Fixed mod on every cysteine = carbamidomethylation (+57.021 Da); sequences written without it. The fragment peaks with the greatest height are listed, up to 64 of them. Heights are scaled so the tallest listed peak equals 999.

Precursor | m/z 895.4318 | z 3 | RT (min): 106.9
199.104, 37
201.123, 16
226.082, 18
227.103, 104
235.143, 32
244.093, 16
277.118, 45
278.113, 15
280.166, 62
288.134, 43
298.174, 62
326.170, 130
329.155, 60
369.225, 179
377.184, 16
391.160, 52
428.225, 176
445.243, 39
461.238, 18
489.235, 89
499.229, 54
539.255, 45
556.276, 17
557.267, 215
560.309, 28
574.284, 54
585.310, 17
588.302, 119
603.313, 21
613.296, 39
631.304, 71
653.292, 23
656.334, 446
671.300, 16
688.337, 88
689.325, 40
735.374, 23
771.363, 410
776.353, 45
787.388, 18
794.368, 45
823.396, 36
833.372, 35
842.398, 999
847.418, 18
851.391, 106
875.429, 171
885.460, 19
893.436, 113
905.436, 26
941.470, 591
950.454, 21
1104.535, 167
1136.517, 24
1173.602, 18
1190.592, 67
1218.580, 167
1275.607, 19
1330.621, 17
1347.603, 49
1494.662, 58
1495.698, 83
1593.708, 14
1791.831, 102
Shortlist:
- GTFPEVYVPTVFENYVADVEVD[Dehydrated]GR (85%)
- something unlisted (15%)
PTMs: dehydration on D22
Molecular formula: C124H178N28O39
Precursor mass error: -2.6 ppm
Share of listed intensity explained: 83%
Cleavages seen: 14 of 23
Protein match: RHO1 protein (SMACR_06239, A0A8S8ZPP4)
Taxon: Sordaria macrospora
Residues whose order the peaks leave open: G1-V6, P9-V11, D22-R24
Matched peaks:
m/z 201.123: internal-TV
m/z 226.082: internal-EN-H2O
m/z 227.103: internal-PE
m/z 244.093: internal-EN
m/z 277.118: internal-FE
m/z 278.113: internal-NY
m/z 280.166: internal-VPT-H2O
m/z 288.134: b3-H2O
m/z 298.174: internal-VPT
m/z 326.170: internal-PEV
m/z 329.155: y3
m/z 377.184: y7-H2O²⁺
m/z 391.160: internal-FEN
m/z 428.225: y4
m/z 445.243: internal-PTVF
m/z 461.238: internal-YVPT
m/z 489.235: internal-PEVY
m/z 539.255: y5-H2O
m/z 557.267: y5
m/z 574.284: internal-PTVFE
m/z 588.302: internal-PEVYV
m/z 603.313: a6
m/z 613.296: b6-H2O
m/z 631.304: b6
m/z 656.334: y6
m/z 771.363: y7
m/z 776.353: b7-H2O
m/z 794.368: b7
m/z 842.398: y8
m/z 875.429: b8-H2O
m/z 893.436: b8
m/z 941.470: y9
m/z 1104.535: y10
m/z 1190.592: b11
m/z 1218.580: y11
m/z 1347.603: y12
m/z 1494.662: y13
m/z 1791.831: y16

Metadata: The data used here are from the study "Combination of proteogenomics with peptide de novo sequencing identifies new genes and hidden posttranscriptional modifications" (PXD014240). Sample from Sordaria macrospora. Conditions of this sample: strain: R19027 (wild type); genotype: wild type; genome: PRJNA391581; material: mycelium; time: 7 days; medium: BMM liquid medium; method: trypsin digestion, pH 8. The peptides come from proteins digested with trypsin.